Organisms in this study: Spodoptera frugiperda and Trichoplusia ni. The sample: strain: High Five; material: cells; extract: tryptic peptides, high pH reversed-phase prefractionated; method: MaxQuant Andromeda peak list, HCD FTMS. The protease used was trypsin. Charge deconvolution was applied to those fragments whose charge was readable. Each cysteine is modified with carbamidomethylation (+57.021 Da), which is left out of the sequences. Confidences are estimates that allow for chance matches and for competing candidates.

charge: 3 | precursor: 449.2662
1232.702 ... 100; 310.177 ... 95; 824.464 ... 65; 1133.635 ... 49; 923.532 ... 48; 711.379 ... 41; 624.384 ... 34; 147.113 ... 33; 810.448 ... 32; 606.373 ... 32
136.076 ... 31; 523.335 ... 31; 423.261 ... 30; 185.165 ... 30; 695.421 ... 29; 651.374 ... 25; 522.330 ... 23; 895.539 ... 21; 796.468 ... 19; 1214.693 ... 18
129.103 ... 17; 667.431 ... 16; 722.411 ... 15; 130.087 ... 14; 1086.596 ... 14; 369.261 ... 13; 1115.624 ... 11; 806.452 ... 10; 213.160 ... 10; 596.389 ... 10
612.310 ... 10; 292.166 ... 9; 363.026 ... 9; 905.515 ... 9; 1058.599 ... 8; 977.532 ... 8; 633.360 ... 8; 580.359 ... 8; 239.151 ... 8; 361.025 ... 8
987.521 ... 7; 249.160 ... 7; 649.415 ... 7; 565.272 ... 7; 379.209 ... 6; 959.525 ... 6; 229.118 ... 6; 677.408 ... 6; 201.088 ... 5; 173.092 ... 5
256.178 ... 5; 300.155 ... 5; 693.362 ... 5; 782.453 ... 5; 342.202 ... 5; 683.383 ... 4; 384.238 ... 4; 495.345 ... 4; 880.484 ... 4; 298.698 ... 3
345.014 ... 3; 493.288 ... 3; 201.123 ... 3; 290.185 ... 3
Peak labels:
147.113 → y1
310.177 → y2
423.261 → y3
522.330 → y4
651.374 → y5
722.411 → y6
880.484 → y8
977.532 → y9
1133.635 → y10
1232.702 → y11
213.160 → b2
369.261 → b3
523.335 → b5
624.384 → b6
695.421 → b7
824.464 → b8
923.532 → b9
129.103 → y1-H2O
130.087 → y1-NH3
292.166 → y2-H2O
633.360 → y5-H2O
959.525 → y9-H2O
1115.624 → y10-H2O
1214.693 → y11-H2O
606.373 → b6-H2O
677.408 → b7-H2O
806.452 → b8-H2O
905.515 → b9-H2O
185.165 → a2
495.345 → a5
596.389 → a6
667.431 → a7
796.468 → a8
895.539 → a9
173.092 → int(TA)
201.088 → int(AE)
201.123 → int(EV-CO)
229.118 → int(EV)
256.178 → int(VR)
300.155 → int(AEV)
342.202 → int(EVI)
136.076 → immonium Y
Proposed sequence: LVRPGTAEVIYK
Estimated confidence: 0.99
Competing matches: none
Mods: none | Bond coverage: 11 of 11 | Order not shown by the fragments: none